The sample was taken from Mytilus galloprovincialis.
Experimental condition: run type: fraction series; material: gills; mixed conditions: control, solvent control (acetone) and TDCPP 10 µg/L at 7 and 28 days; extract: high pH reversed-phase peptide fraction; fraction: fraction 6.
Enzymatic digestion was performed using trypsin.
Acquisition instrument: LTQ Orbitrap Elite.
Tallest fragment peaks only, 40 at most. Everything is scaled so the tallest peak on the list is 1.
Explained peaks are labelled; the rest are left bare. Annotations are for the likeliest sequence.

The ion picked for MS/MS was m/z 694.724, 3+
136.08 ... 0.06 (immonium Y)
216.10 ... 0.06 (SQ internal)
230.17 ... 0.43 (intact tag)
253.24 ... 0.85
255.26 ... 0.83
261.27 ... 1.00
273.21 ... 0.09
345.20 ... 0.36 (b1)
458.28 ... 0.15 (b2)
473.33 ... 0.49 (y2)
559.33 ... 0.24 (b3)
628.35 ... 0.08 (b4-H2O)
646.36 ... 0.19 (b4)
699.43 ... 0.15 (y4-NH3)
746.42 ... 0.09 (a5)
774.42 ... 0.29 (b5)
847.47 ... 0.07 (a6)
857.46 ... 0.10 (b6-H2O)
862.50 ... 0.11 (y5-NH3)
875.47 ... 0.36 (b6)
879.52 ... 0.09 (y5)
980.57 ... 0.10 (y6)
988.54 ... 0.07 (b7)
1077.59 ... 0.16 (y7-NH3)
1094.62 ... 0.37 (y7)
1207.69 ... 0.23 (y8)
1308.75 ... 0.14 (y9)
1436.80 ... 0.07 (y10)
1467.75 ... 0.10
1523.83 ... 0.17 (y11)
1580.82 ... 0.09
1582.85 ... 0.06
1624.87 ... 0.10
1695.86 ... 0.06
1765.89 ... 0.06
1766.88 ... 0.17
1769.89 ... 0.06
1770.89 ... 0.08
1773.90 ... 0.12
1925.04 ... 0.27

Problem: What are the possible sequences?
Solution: [TMT6plex]-DLTSQTINTYSRPK[TMT6plex]
Est. probability: 99%
Other possibilities: none close

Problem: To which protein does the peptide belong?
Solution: LTD domain-containing protein (MGAL_10B025541, A0A8B6BUK4), residues 763 to 776.

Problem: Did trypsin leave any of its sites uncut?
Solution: Missed sites: 0.